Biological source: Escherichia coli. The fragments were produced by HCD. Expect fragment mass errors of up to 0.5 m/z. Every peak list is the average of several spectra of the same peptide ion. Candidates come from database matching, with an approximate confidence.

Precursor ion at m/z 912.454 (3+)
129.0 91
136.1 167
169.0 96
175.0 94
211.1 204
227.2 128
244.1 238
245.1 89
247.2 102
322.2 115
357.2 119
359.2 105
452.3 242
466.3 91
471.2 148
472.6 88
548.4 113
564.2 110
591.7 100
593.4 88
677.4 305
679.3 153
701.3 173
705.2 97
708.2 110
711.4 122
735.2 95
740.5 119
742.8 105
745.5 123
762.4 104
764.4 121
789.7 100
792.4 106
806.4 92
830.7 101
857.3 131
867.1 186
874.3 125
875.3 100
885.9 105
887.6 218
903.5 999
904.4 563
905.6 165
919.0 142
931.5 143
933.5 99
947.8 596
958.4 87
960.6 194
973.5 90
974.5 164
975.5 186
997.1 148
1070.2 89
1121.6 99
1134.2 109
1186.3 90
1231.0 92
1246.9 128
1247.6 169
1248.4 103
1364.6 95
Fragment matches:
| m/z | ion |
|---|---|
| 564.2 | y5 |
| 677.4 | y6 |
| 806.4 | y7 |
| 903.5 | y8 |
| 452.3 | y8 2+ |
| 974.5 | y9 |
| 1121.6 | y10 |
| 867.1 | y15 2+ |
| 931.5 | y16 2+ |
| 1246.9 | y21 2+ |
| 244.1 | b2 |
| 357.2 | b3 |
| 471.2 | b4 |
| 762.4 | b6 |
| 1247.6 | b10 |
| 359.2 | y3-NH3 |
| 975.5 | a8 |
| 136.1 | Imm-Y |
| 904.4 | y8 isotope |
| 1248.4 | b10 isotope |
Best candidate: DQLNQYLKPFGYFFAPELSTSNR
Assignment confidence: high, 99%
Mods: none | Calculated monoisotopic mass: 2734.3391 Da | Bond coverage: 13 of 22 | Taxon: Escherichia coli